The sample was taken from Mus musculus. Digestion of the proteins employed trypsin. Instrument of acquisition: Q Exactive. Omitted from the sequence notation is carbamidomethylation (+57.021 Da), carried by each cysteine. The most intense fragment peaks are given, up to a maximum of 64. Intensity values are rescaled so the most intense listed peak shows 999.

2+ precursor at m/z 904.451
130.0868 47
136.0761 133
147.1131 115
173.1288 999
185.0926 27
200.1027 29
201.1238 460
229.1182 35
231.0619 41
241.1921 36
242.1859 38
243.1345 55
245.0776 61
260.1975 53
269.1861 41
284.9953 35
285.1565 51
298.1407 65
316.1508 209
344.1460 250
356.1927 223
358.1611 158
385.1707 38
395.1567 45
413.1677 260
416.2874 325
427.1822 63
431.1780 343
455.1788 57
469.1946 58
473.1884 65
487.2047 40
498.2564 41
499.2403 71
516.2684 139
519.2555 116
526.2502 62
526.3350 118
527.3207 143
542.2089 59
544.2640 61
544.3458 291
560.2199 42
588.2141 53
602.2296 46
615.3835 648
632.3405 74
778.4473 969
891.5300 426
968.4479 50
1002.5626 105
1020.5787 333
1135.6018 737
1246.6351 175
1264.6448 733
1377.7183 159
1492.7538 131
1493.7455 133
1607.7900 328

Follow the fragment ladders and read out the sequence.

The precursor sits at m/z 904.451 with charge 2+, so the neutral mass is 1806.887 Da.

y series (read from the C-terminus; start 19.018, water plus a proton):
y1 147.1131: +128.0953 = K
y2 260.1975: +113.0844 = L/I
y ion 416.2874: +156.0899 = a gap consistent with R, or G + V
y ion 544.3458: +128.0584 = Q
y ion 615.3835: +71.0377 = A
y ion 778.4473: +163.0638 = Y
y ion 891.5300: +113.0827 = L/I
y ion 1020.5787: +129.0487 = E
y ion 1135.6018: +115.0231 = D
y ion 1264.6448: +129.0430 = E
y ion 1377.7183: +113.0735 = L/I
y ion 1492.7538: +115.0355 = D
y ion 1607.7900: +115.0362 = D
The last y ion falls 200.10 short of MH+, which corresponds to a gap consistent with L/I + S, or T + V

The b series is read from the N-terminus and starts from a proton (1.007):
b2 201.1238: +200.1165 = a gap consistent with L/I + S, or T + V
b3 316.1508: +115.0270 = D
b4 431.1780: +115.0272 = D
b5 544.2640: +113.0860 = L/I

That gives [gap 200.1165]DDLEDELYAQ[gap 156.0899]LK; these steps do not settle the rest. Mass does not tell L from I, so L stands for either.

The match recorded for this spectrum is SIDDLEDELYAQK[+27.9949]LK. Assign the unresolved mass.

SI accounts for the 200.1165 gap (calc. 200.116).
K[+27.9949] accounts for the 156.0899 gap (calc. 156.090).
The peptide's calculated mass is 1806.889 Da.

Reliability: 0.90
Annotation:
  130.0868 y1-NH3
  136.0761 imm(Y)
  147.1131 y1
  173.1288 a2
  200.1027 int. AQ
  201.1238 b2
  229.1182 int. ID
  231.0619 int. DD
  242.1859 y2-H2O
  243.1345 int. LE
  245.0776 int. ED
  260.1975 y2
  285.1565 int. QK[+27.9949]
  298.1407 b3-H2O
  316.1508 b3
  344.1460 int. IDD
  356.1927 int. AQK[+27.9949]
  358.1611 int. DLE
  413.1677 b4-H2O
  416.2874 y3
  431.1780 b4
  473.1884 int. DDLE
  487.2047 int. LEDE
  516.2684 a5
  519.2555 int. YAQK[+27.9949]
  526.2502 b5-H2O
  526.3350 y4-H2O
  527.3207 y4-NH3
  544.2640 b5
  544.3458 y4
  615.3835 y5
  778.4473 y6
  891.5300 y7
  1002.5626 y8-H2O
  1020.5787 y8
  1135.6018 y9
  1246.6351 y10-H2O
  1264.6448 y10
  1377.7183 y11
  1492.7538 y12
  1493.7455 y12 iso1
  1607.7900 y13